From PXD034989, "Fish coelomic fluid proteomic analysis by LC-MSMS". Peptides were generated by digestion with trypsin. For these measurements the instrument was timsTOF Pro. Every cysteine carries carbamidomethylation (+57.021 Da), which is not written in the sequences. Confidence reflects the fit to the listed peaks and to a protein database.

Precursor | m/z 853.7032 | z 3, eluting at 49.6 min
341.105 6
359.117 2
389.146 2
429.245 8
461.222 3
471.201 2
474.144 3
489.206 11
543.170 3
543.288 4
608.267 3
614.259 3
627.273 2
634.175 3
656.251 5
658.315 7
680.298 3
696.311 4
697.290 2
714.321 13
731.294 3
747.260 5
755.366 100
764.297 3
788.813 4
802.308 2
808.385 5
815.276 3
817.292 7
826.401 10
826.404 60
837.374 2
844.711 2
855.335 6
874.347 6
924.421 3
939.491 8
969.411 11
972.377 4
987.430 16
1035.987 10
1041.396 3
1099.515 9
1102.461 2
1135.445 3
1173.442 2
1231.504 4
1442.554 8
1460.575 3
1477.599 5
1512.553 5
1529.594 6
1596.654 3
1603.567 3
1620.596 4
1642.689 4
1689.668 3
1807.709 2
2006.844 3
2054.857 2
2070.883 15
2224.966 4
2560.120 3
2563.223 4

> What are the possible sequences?
  WSNTPQCIDENDCIAPDNPNAK - very strong, 99%

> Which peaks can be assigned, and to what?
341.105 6 unknown
359.117 2 int. DEN
389.146 2 int. CID
429.245 8 y4
461.222 3 unknown
471.201 2 b4-H2O
474.144 3 int. DEND
489.206 11 b4
543.170 3 unknown
543.288 4 y5
608.267 3 unknown
614.259 3 int. PQCID
627.273 2 unknown
634.175 3 unknown
656.251 5 unknown
658.315 7 y6
680.298 3 unknown
696.311 4 b6-H2O
697.290 2 b6-NH3
714.321 13 b6
731.294 3 unknown
747.260 5 unknown
755.366 100 y7
764.297 3 unknown
788.813 4 unknown
802.308 2 unknown
808.385 5 y8-H2O
815.276 3 unknown
817.292 7 unknown
826.401 10 unknown
826.404 60 y8
837.374 2 unknown
844.711 2 unknown
855.335 6 unknown
874.347 6 b7
924.421 3 unknown
939.491 8 y9
969.411 11 b8-H2O
972.377 4 unknown
987.430 16 b8
1035.987 10 unknown
1041.396 3 unknown
1099.515 9 y10
1102.461 2 b9
1135.445 3 unknown
1173.442 2 unknown
1231.504 4 b10
1442.554 8 b12-H2O
1460.575 3 b12
1477.599 5 unknown
1512.553 5 unknown
1529.594 6 unknown
1596.654 3 unknown
1603.567 3 b13-NH3
1620.596 4 b13
1642.689 4 unknown
1689.668 3 unknown
1807.709 2 unknown
2006.844 3 unknown
2054.857 2 unknown
2070.883 15 y18
2224.966 4 unknown
2560.120 3 unknown
2563.223 4 unknown

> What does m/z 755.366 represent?
m/z 755.366 = y7; the last 7 residues (PDNPNAK), charge 1+.

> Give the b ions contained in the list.
b4, b6, b7, b8, b9, b10, b12 and b13.